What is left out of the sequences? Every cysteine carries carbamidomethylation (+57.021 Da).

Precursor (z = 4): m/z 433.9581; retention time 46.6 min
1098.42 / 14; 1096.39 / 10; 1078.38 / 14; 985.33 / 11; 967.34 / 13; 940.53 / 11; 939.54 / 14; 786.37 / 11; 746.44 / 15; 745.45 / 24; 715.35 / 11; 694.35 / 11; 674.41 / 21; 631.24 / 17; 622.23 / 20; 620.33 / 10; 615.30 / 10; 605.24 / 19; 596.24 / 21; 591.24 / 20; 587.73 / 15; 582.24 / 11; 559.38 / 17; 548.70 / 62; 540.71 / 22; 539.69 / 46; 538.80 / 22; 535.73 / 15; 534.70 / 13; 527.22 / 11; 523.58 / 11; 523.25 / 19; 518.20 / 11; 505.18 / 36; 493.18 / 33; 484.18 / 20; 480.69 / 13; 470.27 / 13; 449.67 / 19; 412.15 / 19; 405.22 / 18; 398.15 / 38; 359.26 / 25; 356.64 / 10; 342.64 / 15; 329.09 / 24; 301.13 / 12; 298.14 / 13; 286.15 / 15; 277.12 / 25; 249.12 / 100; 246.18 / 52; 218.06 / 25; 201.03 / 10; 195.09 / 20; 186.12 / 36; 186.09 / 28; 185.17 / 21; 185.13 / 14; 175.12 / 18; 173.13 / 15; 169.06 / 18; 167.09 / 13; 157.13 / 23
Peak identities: 246.18 (y2 +VK); 359.26 (y3 +L); 559.38 (y5 +SL); 674.41 (y6 +D); 745.45 (y7 +A); 939.54 (y9 +GH); 470.27 (y9(2+)); 538.80 (y10(2+) +H); 620.33 (y11(2+) +Y); 277.12 (b2 +FE); 587.73 (b10(2+)); 631.24 (b11(2+) +S); 622.23 (b11-H2O(2+)); 249.12 (a2)
Peptide candidates: {"FEGCYHGHADSLLVK": 0.99}
Modified residues: only the fixed ones
Calculated monoisotopic mass: 1731.8039 Da
Precursor mass error: -0.3 ppm
Matched intensity: 28%
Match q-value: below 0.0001
From protein: Glutamate-1-semialdehyde 2,1-aminomutase (hemL, Q1LQM3)
Residues: 138-152
Organism: Cupriavidus metallidurans
Order not shown by the fragments: F1-E2, G3-C4, G7-H8, V14-K15

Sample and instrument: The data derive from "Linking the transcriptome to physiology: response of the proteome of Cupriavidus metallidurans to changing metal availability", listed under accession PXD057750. The analysed material came from Cupriavidus metallidurans CH34. Recorded for this sample: medium: Tris-buffered mineral salt medium with sodium gluconate. Peptides were produced with trypsin as the protease. Acquisition details: instrument Orbitrap Exploris 480, fragmentation HCD.